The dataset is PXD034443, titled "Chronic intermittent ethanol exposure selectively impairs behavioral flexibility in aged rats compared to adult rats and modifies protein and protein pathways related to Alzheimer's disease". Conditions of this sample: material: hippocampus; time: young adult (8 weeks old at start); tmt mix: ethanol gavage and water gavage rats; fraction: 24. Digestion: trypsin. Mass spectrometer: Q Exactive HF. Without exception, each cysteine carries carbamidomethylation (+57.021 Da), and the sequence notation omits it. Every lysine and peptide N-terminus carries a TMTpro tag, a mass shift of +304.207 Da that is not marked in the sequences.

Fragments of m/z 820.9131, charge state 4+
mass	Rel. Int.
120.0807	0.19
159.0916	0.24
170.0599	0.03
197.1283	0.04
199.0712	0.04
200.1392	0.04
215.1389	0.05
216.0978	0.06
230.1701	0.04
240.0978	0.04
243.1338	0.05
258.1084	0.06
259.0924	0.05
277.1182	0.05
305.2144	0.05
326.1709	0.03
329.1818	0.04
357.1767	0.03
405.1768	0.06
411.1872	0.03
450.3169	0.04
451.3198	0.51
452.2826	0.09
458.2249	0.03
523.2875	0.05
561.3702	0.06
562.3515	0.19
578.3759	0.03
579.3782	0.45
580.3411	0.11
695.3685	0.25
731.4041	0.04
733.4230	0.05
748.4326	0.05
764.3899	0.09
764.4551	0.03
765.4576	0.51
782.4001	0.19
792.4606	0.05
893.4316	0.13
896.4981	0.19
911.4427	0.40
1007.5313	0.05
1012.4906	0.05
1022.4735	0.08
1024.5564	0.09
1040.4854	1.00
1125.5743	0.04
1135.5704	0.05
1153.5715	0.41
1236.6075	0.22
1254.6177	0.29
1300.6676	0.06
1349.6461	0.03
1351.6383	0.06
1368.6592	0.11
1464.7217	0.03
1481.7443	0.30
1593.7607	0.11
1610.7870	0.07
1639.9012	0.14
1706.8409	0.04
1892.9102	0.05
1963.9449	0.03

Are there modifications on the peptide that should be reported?
The answer is no.

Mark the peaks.
* 451.3198 = y1
* 579.3782 = y2
* 765.4576 = y3
* 896.4981 = y4
* 1024.5564 = y5
* 1300.6676 = y7
* 452.2826 = b1
* 580.3411 = b2
* 695.3685 = b3
* 782.4001 = b4
* 911.4427 = b5
* 1040.4854 = b6
* 1153.5715 = b7
* 1254.6177 = b8
* 1368.6592 = b9
* 1481.7443 = b10
* 1610.7870 = b11
* 561.3702 = y2-H2O
* 562.3515 = y2-NH3
* 748.4326 = y3-NH3
* 1007.5313 = y5-NH3
* 764.3899 = b4-H2O
* 893.4316 = b5-H2O
* 1022.4735 = b6-H2O
* 1236.6075 = b8-H2O
* 1351.6383 = b9-NH3
* 1464.7217 = b10-NH3
* 1593.7607 = b11-NH3
* 1706.8409 = b12-NH3
* 1892.9102 = b14-NH3
* 1963.9449 = b15-NH3
* 1012.4906 = a6
* 1125.5743 = a7
* 197.1283 = internal IT-H2O
* 215.1389 = internal IT
* 216.0978 = internal TN
* 240.0978 = internal EQ-H2O
* 243.1338 = internal EI
* 258.1084 = internal EQ
* 259.0924 = internal EE
* 277.1182 = internal FE
* 329.1818 = internal ITN
* 357.1767 = internal NIE
* 405.1768 = internal FEQ
* 458.2249 = internal EITN
* 120.0807 = F immonium
* 159.0916 = W immonium
* 305.2144 = tag ion

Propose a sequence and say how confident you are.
{"FQDSEEITNIELADAFEQMWQK": "99%"}